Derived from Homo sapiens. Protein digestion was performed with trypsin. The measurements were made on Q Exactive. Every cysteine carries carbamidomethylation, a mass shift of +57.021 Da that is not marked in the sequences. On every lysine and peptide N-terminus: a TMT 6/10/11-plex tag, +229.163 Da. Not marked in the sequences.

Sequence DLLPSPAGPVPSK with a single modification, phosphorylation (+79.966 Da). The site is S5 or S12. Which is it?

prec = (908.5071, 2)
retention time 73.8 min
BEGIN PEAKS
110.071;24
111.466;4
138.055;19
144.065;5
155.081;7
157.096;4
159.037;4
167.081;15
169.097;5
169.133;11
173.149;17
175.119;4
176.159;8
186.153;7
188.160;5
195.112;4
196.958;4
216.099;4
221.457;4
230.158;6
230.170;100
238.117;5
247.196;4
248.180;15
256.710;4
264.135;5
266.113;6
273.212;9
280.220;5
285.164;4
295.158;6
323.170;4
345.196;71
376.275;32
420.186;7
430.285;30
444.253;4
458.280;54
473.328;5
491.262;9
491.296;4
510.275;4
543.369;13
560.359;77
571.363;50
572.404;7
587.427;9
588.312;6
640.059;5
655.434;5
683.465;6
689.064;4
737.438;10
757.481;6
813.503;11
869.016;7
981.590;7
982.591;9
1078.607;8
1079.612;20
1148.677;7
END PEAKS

The site is S5, that is, DLLPS[Phospho]PAGPVPSK. Take y3 at 560.359, y6 at 813.503 and y8 at 981.590: this evidence fits S5 and not S12.

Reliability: high, 99%
Labelled peaks:
* 155.081 = int. GP
* 169.097 = int. PA
* 230.170 = whole tag
* 323.170 = int. PAGP
* 345.196 = b1
* 376.275 = y1
* 430.285 = a2
* 458.280 = b2
* 491.296 = y8^2
* 543.369 = a3
* 560.359 = y3
* 571.363 = b3
* 737.438 = b5-98
* 813.503 = y6
* 981.590 = y8